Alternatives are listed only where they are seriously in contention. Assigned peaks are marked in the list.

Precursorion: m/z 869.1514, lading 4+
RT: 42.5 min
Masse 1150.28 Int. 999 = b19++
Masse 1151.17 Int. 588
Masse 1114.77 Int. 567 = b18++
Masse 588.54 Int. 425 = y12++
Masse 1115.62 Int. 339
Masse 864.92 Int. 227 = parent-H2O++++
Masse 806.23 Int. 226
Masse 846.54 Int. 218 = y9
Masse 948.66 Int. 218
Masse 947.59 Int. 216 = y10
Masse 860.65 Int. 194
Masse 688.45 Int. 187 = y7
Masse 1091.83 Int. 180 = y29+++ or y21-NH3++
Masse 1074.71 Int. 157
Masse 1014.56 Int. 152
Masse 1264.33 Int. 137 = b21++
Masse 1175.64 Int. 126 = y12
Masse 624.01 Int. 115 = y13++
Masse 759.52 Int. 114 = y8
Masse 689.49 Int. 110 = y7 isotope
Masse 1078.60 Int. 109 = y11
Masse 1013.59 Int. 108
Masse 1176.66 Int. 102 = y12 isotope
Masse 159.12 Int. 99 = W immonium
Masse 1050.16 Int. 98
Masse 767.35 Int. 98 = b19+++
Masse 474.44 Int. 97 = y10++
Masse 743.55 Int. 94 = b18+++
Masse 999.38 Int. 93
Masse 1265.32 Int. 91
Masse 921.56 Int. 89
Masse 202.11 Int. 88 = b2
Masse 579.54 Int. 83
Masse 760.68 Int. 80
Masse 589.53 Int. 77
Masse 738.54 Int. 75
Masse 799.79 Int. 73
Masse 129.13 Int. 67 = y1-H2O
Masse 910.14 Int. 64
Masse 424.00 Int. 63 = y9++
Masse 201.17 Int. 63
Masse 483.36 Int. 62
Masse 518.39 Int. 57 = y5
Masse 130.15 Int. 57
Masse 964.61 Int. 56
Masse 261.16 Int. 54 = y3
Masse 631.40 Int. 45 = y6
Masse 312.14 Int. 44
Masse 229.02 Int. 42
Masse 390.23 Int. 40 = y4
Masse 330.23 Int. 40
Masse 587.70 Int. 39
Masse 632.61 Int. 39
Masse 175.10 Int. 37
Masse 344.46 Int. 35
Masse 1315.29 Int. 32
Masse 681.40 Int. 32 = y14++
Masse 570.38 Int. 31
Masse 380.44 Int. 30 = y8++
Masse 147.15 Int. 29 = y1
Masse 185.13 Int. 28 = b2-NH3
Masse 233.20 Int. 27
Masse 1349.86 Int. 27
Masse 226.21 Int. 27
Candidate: SNWEDDEQDRQRVPGNWDAPMTSAGLKEGGK (confident)
Calculated monoisotopic mass: 3472.5702 Da; Intensity explained: 58%; Bond coverage: 14 of 30; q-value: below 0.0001; Organism: Mus musculus; Measured neutral mass: 3472.576 Da

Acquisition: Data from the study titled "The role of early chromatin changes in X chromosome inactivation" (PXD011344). The sample under study is from Mus musculus. Cleaved with trypsin. How were the spectra acquired? On Orbitrap Fusion, using HCD. MS2 resolution: low (0.5 m/z tolerance).